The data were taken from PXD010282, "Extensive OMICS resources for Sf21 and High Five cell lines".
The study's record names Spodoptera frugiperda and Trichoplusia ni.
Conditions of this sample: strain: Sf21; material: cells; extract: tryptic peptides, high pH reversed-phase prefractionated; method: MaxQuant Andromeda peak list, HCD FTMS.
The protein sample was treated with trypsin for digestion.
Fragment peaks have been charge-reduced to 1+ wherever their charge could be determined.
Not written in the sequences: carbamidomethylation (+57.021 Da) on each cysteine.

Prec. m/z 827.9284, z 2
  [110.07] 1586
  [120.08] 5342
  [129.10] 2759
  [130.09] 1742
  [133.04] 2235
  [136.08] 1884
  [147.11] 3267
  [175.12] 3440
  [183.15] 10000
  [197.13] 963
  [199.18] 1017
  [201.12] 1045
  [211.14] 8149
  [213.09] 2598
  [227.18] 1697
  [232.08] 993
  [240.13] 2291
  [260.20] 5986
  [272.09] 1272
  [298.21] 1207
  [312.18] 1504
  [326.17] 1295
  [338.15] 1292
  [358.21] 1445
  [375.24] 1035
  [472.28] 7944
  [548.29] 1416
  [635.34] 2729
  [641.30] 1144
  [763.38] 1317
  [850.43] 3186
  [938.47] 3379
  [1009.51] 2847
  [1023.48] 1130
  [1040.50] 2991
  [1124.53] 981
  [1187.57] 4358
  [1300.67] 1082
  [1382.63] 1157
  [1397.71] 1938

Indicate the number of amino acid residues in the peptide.
Its length is 14 residues.

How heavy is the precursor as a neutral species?
1653.842 Da, found by subtracting 1.00728 from the m/z and multiplying the difference by 2.

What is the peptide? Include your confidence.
{"GSIPLFW(+3.99)SQYPDIK": "probable"}

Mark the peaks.
* 147.11 = y1
* 260.20 = y2
* 472.28 = y4
* 635.34 = y5
* 850.43 = y7
* 1040.50 = y8
* 1187.57 = y9
* 1300.67 = y10
* 1397.71 = y11
* 129.10 = y1-H2O
* 130.09 = y1-NH3
* 1023.48 = y8-NH3
* 240.13 = b3-H2O
* 183.15 = internal IP-CO
* 201.12 = internal SI
* 211.14 = internal IP
* 213.09 = internal PD
* 326.17 = internal PDI
* 338.15 = internal FW(+3.99)
* 358.21 = internal PLF
* 548.29 = internal PLFW(+3.99)
* 120.08 = imm(F)
* 136.08 = imm(Y)

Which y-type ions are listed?
y1, y2, y4, y5, y7, y8, y9, y10 and y11.

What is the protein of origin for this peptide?
Phosphatidylinositol-3-phosphatase SAC1 (LOC118277110, A0A9R0DFT6, Spodoptera frugiperda), residues 261 to 274.

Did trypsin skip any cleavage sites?
No site was missed.